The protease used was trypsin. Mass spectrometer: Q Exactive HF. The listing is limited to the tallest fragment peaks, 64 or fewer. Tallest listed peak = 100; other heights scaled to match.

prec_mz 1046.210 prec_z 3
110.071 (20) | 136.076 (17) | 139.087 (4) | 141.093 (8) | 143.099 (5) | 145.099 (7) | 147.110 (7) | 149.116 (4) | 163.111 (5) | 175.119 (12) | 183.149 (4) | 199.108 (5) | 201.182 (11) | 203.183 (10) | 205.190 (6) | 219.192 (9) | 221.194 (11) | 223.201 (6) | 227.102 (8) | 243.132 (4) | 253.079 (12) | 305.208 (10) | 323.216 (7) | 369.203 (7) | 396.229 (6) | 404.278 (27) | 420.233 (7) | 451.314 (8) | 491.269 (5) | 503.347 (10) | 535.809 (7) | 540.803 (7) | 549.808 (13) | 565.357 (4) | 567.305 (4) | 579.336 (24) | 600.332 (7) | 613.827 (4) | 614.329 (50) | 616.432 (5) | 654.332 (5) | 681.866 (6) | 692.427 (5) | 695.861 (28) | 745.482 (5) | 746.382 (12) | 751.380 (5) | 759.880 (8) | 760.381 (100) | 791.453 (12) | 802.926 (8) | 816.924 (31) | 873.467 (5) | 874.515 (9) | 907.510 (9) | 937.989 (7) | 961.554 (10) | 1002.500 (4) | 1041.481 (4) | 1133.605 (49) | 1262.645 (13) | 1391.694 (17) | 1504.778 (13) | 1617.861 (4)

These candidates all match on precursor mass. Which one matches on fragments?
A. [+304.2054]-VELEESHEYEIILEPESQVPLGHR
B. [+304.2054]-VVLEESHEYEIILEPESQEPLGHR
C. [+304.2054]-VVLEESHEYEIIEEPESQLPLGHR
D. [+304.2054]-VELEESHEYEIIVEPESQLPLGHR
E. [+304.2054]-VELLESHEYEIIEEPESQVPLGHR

C, sequence [+304.2054]-VVLEESHEYEIIEEPESQLPLGHR. The matched b and y ions number 4 for A, 18 for B, 25 for C, 11 for D and 4 for E.

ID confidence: very high, 99%
Assignments: 175.119 -> y1; 369.203 -> y3; 579.336 -> y5; 692.427 -> y6; 907.510 -> y8; 1133.605 -> y10; 567.305 -> y10++; 1262.645 -> y11; 1391.694 -> y12; 1504.778 -> y13; 1617.861 -> y14; 404.278 -> b1; 503.347 -> b2; 616.432 -> b3; 745.482 -> b4; 874.515 -> b5; 961.554 -> b6; 549.808 -> b7++; 614.329 -> b8++; 695.861 -> b9++; 760.381 -> b10++; 816.924 -> b11++; 873.467 -> b12++; 937.989 -> b13++; 1002.500 -> b14++; 540.803 -> b7-H2O++; 751.380 -> b10-H2O++; 199.108 -> EP-CO internal; 227.102 -> EP internal; 243.132 -> LE internal; 110.071 -> imm. H; 136.076 -> imm. Y